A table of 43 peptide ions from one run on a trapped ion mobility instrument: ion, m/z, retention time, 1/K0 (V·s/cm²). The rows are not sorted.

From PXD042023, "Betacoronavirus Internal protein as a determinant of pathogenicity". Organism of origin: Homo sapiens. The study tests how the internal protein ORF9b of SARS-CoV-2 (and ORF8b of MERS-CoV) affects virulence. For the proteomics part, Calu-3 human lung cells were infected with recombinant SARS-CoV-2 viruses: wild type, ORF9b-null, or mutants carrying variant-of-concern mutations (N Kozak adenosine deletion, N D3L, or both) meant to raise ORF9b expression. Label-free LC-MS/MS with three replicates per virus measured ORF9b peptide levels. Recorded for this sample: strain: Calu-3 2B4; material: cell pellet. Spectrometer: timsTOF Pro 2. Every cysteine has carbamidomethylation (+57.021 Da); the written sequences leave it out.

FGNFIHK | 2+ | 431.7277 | 18.4 min | 0.781
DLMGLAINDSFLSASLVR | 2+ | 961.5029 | 55.3 min | 1.176
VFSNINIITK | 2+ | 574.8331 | 35.5 min | 0.921
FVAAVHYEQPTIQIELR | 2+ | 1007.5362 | 40.7 min | 1.225
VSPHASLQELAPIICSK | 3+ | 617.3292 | 38.7 min | 0.856
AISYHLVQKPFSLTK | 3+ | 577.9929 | 32.3 min | 0.889
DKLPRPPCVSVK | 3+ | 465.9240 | 22.6 min | 0.808
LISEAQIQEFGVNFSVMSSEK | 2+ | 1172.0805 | 49.0 min | 1.257
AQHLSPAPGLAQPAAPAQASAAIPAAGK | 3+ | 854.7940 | 33.2 min | 0.999
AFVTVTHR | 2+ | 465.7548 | 14.0 min | 0.807
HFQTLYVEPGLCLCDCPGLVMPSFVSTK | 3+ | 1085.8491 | 50.9 min | 1.080
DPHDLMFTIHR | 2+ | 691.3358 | 30.6 min | 0.968
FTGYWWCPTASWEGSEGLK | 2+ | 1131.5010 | 48.7 min | 1.215
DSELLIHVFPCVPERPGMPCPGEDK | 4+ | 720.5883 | 44.3 min | 0.939
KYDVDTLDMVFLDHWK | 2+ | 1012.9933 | 46.8 min | 1.259
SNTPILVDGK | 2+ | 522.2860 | 22.0 min | 0.819
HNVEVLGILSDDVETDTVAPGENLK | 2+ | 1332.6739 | 45.3 min | 1.334
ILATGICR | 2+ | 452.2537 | 23.8 min | 0.805
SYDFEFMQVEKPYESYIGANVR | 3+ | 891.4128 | 46.1 min | 1.112
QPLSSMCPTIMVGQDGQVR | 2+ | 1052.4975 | 39.6 min | 1.182
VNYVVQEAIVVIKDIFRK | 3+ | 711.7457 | 55.3 min | 0.898
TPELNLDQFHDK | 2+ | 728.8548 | 30.9 min | 1.013
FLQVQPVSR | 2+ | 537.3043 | 27.2 min | 0.859
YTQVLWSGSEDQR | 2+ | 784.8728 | 30.0 min | 1.022
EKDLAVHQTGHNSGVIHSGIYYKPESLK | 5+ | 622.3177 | 22.8 min | 0.914
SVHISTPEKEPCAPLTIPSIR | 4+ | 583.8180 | 36.4 min | 0.890
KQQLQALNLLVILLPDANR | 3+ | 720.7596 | 54.1 min | 0.961
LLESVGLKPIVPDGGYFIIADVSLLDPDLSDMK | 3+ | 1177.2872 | 58.2 min | 1.137
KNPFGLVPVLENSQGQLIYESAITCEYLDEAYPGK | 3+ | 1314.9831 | 53.1 min | 1.207
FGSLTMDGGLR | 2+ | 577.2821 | 34.6 min | 0.866
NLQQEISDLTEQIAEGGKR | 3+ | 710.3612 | 47.7 min | 0.945
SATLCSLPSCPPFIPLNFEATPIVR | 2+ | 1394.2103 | 53.8 min | 1.368
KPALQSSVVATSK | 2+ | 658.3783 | 14.6 min | 0.945
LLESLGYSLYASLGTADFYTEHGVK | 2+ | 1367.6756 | 51.5 min | 1.516
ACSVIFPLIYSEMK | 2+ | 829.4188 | 49.9 min | 1.096
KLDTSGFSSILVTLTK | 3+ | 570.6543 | 47.9 min | 0.882
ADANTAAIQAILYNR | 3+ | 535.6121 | 41.9 min | 0.793
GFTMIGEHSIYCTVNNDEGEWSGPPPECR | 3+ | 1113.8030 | 41.4 min | 1.160
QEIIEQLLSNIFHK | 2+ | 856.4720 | 54.2 min | 1.125
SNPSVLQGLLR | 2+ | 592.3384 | 39.7 min | 0.909
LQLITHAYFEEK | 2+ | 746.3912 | 34.7 min | 1.047
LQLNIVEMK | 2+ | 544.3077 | 38.5 min | 0.921
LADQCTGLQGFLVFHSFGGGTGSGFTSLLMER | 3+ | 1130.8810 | 53.7 min | 1.126